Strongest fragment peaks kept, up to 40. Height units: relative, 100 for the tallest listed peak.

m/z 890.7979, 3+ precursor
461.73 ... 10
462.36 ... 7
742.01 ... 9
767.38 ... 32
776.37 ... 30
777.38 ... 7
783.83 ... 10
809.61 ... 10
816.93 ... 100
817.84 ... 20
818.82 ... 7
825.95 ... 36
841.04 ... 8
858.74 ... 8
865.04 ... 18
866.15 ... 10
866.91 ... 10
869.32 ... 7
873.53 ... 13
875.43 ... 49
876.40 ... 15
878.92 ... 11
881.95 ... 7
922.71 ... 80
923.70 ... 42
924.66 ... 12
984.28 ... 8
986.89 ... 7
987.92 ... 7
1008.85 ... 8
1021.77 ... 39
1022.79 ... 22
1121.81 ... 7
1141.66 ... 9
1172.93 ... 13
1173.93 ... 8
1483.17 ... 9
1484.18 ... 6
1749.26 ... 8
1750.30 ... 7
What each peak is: 922.71 is y(8); 461.73 is y(8)^2; 776.37 is b(14)^2; 1749.26 is b(16) +VV; 875.43 is b(16)^2; 984.28 is y(17)-H2O^2; 783.83 is b(8)-H2O; 816.93 is b(15)-H2O^2; 1021.77 is y(9) or y(18)^2; 1750.30 is b(16) isotope
Candidate peptides:
* LIFLAAGDKELYDTVVPM[Oxidation]LDVM[Oxidation]GK | 0.60

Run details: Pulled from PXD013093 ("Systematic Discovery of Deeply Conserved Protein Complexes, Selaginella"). The analysed material came from Selaginella moellendorffii. Recorded for this sample: run type: fraction series; material: green tissue; extract: native protein extract, size exclusion chromatography; fraction: SEC fraction 23. The protease used was trypsin. Note that the instrument was Orbitrap Fusion Lumos. Fragments were measured at unit resolution, so match them within 0.5 m/z.